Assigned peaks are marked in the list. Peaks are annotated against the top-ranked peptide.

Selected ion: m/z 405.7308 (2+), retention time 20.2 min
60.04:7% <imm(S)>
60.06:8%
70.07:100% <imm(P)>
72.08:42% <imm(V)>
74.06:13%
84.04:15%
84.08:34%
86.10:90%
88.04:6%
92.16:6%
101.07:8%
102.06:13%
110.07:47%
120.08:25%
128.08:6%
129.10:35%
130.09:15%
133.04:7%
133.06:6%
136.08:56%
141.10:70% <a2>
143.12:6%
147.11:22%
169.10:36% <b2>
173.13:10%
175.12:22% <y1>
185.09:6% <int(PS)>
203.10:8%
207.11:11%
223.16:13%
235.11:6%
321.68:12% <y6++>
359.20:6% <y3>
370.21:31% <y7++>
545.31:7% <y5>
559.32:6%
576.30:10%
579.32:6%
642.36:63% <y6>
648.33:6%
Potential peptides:
1) APPSVPSR: confident
Explained intensity: 45%
Measured neutral mass: 809.447 Da

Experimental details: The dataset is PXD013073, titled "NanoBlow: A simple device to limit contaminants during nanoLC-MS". Sample origin: Mus musculus. Recorded for this sample: material: brain tryptic digest; dose: 100 ng peptide injected. Protease for the digest: trypsin. MS instrument: Q Exactive | fragmentation: HCD.